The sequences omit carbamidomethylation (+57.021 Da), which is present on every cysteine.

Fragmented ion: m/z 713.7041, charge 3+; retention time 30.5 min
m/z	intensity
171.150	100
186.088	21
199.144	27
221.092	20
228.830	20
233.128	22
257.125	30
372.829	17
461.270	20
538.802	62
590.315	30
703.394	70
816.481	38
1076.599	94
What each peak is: a2 = 171.150, y9 = 1076.599, y6 = 703.394, y9(2+) = 538.802, y7 = 816.481, internal QQ = 257.125, y5 = 590.315, b2 = 199.144, internal QG = 186.088, y4 = 461.270, internal GY = 221.092
Proposed sequence: VVQQGYATSEPYLIEKEGK - 0.90
Calculated monoisotopic mass: 2138.0895 Da | Precursor mass error: +0.4 ppm | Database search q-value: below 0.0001 | Source protein: ABC transporter substrate-binding protein (CCNA_02716, A0A0H3CCW7) | Location: 182-200 | Taxon: Caulobacter vibrioides | Precursor neutral mass: 2138.090 Da

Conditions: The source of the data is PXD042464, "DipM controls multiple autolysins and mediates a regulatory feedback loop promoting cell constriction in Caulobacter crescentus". The sample derives from Caulobacter vibrioides. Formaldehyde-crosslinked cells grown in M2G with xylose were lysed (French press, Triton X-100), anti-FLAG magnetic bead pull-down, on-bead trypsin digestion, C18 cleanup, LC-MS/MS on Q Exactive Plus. Recorded for this sample: strain: NA1000 derivative; material: cells; extract: anti-FLAG co-immunoprecipitation after formaldehyde crosslinking. Proteolysis was carried out with trypsin. Tandem mass spectra were obtained on Q Exactive Plus by means of HCD fragmentation.